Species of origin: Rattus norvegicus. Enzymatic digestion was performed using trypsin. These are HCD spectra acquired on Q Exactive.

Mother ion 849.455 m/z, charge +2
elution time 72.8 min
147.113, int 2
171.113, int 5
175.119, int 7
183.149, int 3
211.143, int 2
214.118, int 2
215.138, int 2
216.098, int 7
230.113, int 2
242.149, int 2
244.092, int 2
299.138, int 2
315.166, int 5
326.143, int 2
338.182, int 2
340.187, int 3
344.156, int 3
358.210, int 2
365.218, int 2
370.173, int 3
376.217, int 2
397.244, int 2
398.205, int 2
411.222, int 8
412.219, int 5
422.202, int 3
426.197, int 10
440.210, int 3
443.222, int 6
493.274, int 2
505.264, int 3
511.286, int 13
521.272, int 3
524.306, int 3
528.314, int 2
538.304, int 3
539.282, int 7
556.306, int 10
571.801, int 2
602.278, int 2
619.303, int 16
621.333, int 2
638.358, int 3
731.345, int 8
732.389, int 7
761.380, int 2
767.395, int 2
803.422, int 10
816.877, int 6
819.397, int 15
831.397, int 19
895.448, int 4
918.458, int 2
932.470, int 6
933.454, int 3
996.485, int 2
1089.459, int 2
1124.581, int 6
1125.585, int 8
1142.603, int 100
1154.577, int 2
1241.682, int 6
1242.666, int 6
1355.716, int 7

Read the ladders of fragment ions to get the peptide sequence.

Precursor record: m/z 849.455 | charge 2+ | neutral mass 1696.895 Da.

y series, C-terminal residue first, counted from water plus a proton (19.018):
y1 147.113: +128.095 = K
y3 376.217: +229.104 = a gap that could be Q + T
y4 505.264: +129.047 = E
y5 619.303: +114.039 = N
y6 732.389: +113.086 = L/I
y7 803.422: +71.033 = A
y8 932.470: +129.048 = E
y10 1142.603: +210.133 = a gap that could be L/I + P
y11 1241.682: +99.079 = V
y12 1355.716: +114.034 = N
MH+ - last y ion: 342.19 = a gap that could be R + W

b-ion ladder, read starting at the N-terminus, from a single proton (1.007):
b2 171.113: +170.106 = a gap that could be A + V, or G + L/I
b3 242.149: +71.036 = A
b? 556.306: +314.157 = a gap that could be K + W, or Q + W

Given the precursor mass, the b ion at 242.149 and the y ion at 1355.716 break bonds that are 101.05 apart: T

Combined: [170.106 Da]ATNV[210.133 Da]EALNE[229.104 Da]K. These steps give only the mass of each gap. L = Leu or Ile.

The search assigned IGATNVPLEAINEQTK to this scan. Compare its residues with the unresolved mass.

IG accounts for the 170.106 gap (calc. 170.106).
PL accounts for the 210.133 gap (calc. 210.137).
QT accounts for the 229.104 gap (calc. 229.106).
Calculated mass 1696.900 Da; observed 1696.895 Da.

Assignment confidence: 99%
Annotated peaks: 147.113 = y1, 171.113 = b2, 183.149 = int. PL-CO, 211.143 = int. PL, 214.118 = int. NV, 216.098 = int. TN, 230.113 = int. QT, 242.149 = b3, 244.092 = int. NE, 315.166 = int. TNV, 340.187 = int. PLE, 344.156 = int. GATN, 358.210 = y3-H2O, 376.217 = y3, 411.222 = int. PLEA, 412.219 = int. TNVP, 440.210 = b5-NH3, 505.264 = y4, 524.306 = int. PLEAI, 528.314 = a6, 538.304 = b6-H2O, 539.282 = b6-NH3, 556.306 = b6, 571.801 = y10++, 602.278 = y5-NH3, 619.303 = y5, 621.333 = y11++, 732.389 = y6, 803.422 = y7, 932.470 = y8, 1124.581 = y10-H2O, 1125.585 = y10-NH3, 1142.603 = y10, 1241.682 = y11, 1355.716 = y12